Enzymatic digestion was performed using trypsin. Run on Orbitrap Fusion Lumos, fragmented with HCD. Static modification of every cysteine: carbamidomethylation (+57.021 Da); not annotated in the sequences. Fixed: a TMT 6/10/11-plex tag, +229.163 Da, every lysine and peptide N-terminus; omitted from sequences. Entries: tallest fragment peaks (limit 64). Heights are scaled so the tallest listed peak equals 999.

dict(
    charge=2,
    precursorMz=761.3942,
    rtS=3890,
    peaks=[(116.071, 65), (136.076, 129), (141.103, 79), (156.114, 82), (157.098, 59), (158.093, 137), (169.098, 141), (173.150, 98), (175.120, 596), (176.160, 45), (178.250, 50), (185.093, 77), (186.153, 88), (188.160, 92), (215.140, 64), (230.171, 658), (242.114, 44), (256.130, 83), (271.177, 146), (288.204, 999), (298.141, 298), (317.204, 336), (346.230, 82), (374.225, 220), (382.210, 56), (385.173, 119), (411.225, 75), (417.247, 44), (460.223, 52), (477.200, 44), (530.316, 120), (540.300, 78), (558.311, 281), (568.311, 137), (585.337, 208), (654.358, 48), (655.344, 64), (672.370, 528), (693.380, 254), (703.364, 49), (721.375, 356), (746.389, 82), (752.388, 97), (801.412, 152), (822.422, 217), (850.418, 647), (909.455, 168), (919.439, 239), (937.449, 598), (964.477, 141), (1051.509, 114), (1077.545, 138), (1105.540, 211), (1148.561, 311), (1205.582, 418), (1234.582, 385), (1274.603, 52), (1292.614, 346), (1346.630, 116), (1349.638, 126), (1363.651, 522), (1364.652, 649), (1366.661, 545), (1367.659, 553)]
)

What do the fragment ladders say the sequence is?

With a charge of 2+, the precursor at m/z 761.3942 amounts to 1520.774 Da as a neutral molecule.

y ladder (C-terminus first), start = water + proton (19.018):
y1 175.120: +156.102 = R
y2 288.204: +113.084 = L/I
y3 417.247: +129.043 = E
y5 585.337: +168.090 = a gap that may be A + P (this step gives no order)
y6 672.370: +87.033 = S
y7 801.412: +129.042 = E
y8 964.477: +163.065 = Y
y9 1051.509: +87.032 = S
y10 1148.561: +97.052 = P
y11 1205.582: +57.021 = G
Delta mass, final y ion to intact peptide (MH+): 316.20 = S with the terminal +229.16

The b ions, taken from the N-terminus, build up from a proton (1.007):
b1 317.204: +316.197 = S with the terminal +229.16
b2 374.225: +57.021 = G
b4 558.311: +184.086 = a gap that may be P + S (this step gives no order)
b5 721.375: +163.064 = Y
b6 850.418: +129.043 = E
b7 937.449: +87.031 = S
b9 1105.540: +168.091 = a gap that may be A + P (this step gives no order)
b10 1234.582: +129.042 = E
From the final b ion to the full peptide (MH+, water subtracted): 269.19 = a gap that may be L/I + R (this step gives no order)

From these steps alone: SGPSYES<gap 168.091>ELR. I and L are not distinguished.

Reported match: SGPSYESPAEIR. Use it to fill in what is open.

- PA: calculated 168.090, observed 168.091
Peptide mass: 1520.767 Da (calculated).

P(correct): 99%
Peak assignments:
Imm-Y	136.076
int(PA-CO)	141.103
int(PS-CO)	157.098
y1-NH3	158.093
int(PA)	169.098
y1	175.120
int(PS)	185.093
cleaved tag	230.171
int(GPS)	242.114
int(SPA)	256.130
y2-NH3	271.177
y2	288.204
int(PAE)	298.141
b1	317.204
a2	346.230
b2	374.225
int(ESPA)	385.173
int(PAEI)	411.225
y3	417.247
int(PSYE)	477.200
a4	530.316
b4-H2O	540.300
b4	558.311
y5-NH3	568.311
y5	585.337
y6-H2O	654.358
y6-NH3	655.344
y6	672.370
a5	693.380
b5-H2O	703.364
b5	721.375
precursor-H2O 2+	752.388
y7	801.412
a6	822.422
b6	850.418
a7	909.455
b7-H2O	919.439
b7	937.449
y8	964.477
y9	1051.509
a9	1077.545
b9	1105.540
y10	1148.561
y11	1205.582
b10	1234.582